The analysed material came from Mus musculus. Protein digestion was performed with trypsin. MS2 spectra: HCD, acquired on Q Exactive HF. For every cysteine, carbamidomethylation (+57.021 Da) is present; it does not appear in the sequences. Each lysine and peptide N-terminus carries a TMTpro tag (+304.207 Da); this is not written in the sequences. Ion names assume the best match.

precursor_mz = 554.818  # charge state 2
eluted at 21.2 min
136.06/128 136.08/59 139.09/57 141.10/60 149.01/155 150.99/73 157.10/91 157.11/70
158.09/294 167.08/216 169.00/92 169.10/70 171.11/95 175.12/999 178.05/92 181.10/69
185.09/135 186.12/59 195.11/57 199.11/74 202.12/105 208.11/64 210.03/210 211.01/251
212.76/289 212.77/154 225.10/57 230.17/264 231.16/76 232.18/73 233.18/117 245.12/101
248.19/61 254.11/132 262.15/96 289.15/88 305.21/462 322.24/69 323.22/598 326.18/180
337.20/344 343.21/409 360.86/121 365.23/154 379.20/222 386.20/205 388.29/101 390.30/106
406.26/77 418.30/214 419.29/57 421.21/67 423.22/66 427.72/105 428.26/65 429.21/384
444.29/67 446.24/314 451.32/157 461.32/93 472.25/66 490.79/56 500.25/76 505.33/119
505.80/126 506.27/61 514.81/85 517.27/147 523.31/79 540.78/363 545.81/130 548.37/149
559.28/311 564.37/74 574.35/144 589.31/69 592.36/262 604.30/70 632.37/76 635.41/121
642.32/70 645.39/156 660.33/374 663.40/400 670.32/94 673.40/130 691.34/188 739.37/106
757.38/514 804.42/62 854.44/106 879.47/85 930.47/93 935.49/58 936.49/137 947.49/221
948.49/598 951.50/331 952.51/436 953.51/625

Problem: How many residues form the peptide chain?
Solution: Peptide length = 8 residues.

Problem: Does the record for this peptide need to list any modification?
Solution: No, none.

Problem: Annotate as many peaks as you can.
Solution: 157.11 = y1-H2O, 158.09 = y1-NH3, 175.12 = y1, 245.12 = y2-NH3, 262.15 = y2, 305.21 = whole tag, 390.30 = a1, 418.30 = b1, 429.21 = y4-NH3, 446.24 = y4, 500.25 = y5-NH3, 505.33 = b2, 517.27 = y5, 545.81 = parent-H2O 2+, 564.37 = a3, 574.35 = b3-H2O, 592.36 = b3, 604.30 = y6, 635.41 = a4, 645.39 = b4-H2O, 663.40 = b4, 691.34 = y7

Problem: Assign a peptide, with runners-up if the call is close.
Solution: LSSAPSSR [0.99]

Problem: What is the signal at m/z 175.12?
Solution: The identity of the m/z 175.12 peak is y1: the last residue (R), charge 1+.

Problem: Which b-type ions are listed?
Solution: b1, b2, b3 and b4.